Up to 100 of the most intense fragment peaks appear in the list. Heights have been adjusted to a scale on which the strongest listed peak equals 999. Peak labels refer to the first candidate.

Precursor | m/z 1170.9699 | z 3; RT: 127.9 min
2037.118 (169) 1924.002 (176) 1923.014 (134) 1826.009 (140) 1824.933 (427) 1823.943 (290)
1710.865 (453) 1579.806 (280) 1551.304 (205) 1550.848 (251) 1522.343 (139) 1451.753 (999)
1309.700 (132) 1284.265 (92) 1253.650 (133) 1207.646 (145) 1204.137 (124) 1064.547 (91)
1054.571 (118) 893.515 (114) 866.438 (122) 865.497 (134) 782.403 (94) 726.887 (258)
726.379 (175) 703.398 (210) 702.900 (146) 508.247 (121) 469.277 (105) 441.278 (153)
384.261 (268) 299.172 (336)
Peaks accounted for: 508.247 [y4] | 866.438 [y7 +TKE] | 1207.646 [y10 +LEV] | 1451.753 [y12 +PF] | 726.379 [y12^2] | 1579.806 [y13 +Q] | 1710.865 [y14 +M] | 1823.943 [y15 +I] | 1923.014 [y16 +V] | 1309.700 [y23^2] | 299.172 [b4] | 469.277 [b6 +IG] | 893.515 [b10] | 726.887 [y12^2+i] | 1824.933 [y15+i] | 1924.002 [y16+i]
Interpretation: ALGGIGPVDLLVNNAALVIMQPFLEVTKEAFDR (very likely)
Elemental formula: C160H260N40O46S | Error: -2.2 ppm | Share of listed intensity explained: 63% | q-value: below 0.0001 | Organism: Mus musculus | Observed mass: 3509.888 Da | Order not shown by the fragments: A1-G4, I5-G6, P7-L10, L11-L17, P22-F23, L24-V26, T27-E29, A30-R33

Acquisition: The biological source of the sample is Mus musculus. Proteins were subjected to digestion with trypsin. The instrument in this experiment was Orbitrap Exploris 480; ions were fragmented by HCD.